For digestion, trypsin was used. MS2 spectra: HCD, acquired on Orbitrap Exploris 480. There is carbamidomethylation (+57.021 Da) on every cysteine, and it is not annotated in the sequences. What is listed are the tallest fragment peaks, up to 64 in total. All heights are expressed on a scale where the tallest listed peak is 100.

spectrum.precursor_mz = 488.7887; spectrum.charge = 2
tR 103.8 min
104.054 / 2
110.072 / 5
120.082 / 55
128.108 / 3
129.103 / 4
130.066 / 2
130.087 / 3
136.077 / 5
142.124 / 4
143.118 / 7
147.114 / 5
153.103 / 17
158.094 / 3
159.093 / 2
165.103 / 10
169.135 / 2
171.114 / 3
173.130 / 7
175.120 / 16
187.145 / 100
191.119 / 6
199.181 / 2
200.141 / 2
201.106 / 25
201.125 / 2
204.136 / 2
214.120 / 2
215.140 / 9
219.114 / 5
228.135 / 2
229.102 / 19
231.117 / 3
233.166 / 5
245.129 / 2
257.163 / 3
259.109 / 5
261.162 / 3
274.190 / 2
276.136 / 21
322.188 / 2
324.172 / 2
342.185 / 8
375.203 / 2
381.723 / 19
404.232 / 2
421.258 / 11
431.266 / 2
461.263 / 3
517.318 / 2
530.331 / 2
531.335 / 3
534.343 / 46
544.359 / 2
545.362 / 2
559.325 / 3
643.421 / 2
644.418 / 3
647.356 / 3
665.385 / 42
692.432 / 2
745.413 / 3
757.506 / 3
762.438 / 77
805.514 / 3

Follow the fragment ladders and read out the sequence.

In neutral form, the 2+ precursor at m/z 488.7887 has a mass of 975.563 Da.

With water plus a proton (19.018) as the starting point, the y ladder from the C-terminus reads:
y1 175.120: +156.102 = R
y2 274.190: +99.070 = V
y3 421.258: +147.068 = F
y4 534.343: +113.085 = L/I
y5 665.385: +131.042 = M
y6 762.438: +97.053 = P
Interval from the last y ion to the full peptide (MH+): 214.13 = a gap consistent with L/I + T

From these steps alone: {214.13}PMLFVR. L = Leu or Ile.

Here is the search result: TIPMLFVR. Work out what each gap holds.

Gap 214.13 -> TI (214.132)
The peptide's calculated mass is 975.558 Da.

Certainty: 99%
Labelled peaks: imm(M) (104.054), imm(F) (120.082), y1-NH3 (158.094), y1 (175.120), a2 (187.145), int. PM-CO (201.106), b2 (215.140), int. PM (229.102), int. LF-CO (233.166), y2-NH3 (257.163), int. LF (261.162), y2 (274.190), int. IPM (342.185), y6++ (381.723), y3-NH3 (404.232), y3 (421.258), y4-NH3 (517.318), y4 (534.343), y5 (665.385), y6-NH3 (745.413), y6 (762.438)